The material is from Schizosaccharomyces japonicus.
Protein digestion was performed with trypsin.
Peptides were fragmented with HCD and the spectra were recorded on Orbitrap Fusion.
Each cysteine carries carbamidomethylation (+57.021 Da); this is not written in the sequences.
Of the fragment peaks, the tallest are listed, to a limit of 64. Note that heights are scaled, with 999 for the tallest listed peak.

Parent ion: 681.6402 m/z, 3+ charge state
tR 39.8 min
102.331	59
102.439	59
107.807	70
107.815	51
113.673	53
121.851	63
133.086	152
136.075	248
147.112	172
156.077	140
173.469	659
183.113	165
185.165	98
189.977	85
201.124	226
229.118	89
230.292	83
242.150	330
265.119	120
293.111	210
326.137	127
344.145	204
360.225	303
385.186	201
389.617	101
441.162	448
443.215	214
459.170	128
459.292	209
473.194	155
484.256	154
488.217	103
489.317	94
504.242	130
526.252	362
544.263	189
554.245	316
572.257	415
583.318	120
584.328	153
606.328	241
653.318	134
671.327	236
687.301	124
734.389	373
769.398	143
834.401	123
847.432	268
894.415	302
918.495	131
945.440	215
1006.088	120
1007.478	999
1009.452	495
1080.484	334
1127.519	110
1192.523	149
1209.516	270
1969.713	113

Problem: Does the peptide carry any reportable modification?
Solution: Yes. Modification entry: oxidation on M13.

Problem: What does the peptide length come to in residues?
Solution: Its length is 17 residues.

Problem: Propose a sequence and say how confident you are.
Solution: EVDDIVYEADCQM[Oxidation]VNVK
Est. probability: 99%

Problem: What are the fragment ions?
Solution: Imm-Y at 136.075 | y1 at 147.112 | a2 at 201.124 | b2 at 229.118 | YE-CO internal at 265.119 | YE internal at 293.111 | b3-H2O at 326.137 | b3 at 344.145 | y3 at 360.225 | b4-H2O at 441.162 | VDDI internal at 443.215 | b4 at 459.170 | y4 at 459.292 | a5 at 544.263 | b5-H2O at 554.245 | b5 at 572.257 | y5 at 606.328 | b6-H2O at 653.318 | b6 at 671.327 | y6 at 734.389 | b7 at 834.401 | y7 at 894.415 | y8-CH4SO at 945.440 | y8 at 1009.452 | y9 at 1080.484 | y10 at 1209.516

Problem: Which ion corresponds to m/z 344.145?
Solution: The peak at m/z 344.145 belongs to b3, i.e. the first 3 residues (EVD), charge 1+.

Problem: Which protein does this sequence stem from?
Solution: Translationally-controlled tumor protein homolog (tma19, B6K163), residues 22 to 38.